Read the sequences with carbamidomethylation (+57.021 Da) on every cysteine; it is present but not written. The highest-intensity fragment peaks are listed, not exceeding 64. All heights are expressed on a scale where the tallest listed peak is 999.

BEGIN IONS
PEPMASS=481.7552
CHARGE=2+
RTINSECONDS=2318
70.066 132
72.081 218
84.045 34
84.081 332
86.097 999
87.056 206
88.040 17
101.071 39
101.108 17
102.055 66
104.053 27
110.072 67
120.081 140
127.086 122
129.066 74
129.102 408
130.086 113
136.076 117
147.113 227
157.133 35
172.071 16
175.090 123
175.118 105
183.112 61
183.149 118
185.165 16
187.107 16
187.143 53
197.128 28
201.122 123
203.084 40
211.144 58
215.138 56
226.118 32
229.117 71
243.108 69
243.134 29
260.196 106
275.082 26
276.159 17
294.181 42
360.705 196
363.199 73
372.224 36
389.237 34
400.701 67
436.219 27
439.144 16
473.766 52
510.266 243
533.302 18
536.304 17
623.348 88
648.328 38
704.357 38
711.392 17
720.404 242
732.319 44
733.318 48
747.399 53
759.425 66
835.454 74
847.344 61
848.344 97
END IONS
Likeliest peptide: AGNPIFSTR (very strong)
Modified residues: none | Precursor mass error: -2.4 ppm | Protein: PPM-type phosphatase domain-containing protein (100123349, A0A7M7LMM6) | Protein's organism: Nasonia vitripennis | Neutral mass: 961.496 Da
Assignments: imm L/I (86.097) | y4 (510.266) | y6 (720.404) | imm N (87.056) | y6^2+ (360.705) | imm F (120.081) | imm P (70.066) | y1 (175.118) | y5 (623.348) | b2 (129.066) | y3 (363.199) | b3 (243.108) | a2 (101.071) | b5-NH3 (436.219)
Further peaks fit a co-eluting peptide: KGEIFELK, 2+, precursor 482.28. Ions: y1 (147.113) | y2 (260.196) | y3 (389.237) | y4 (536.304) | b6 (704.357) | y7 (835.454)

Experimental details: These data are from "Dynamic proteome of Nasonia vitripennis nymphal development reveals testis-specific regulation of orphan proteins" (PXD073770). Origin (species): Nasonia vitripennis. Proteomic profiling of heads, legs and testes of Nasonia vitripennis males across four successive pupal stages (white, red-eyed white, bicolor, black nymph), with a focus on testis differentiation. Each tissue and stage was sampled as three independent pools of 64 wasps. Cleavage enzyme: trypsin. Measured on Q Exactive HF.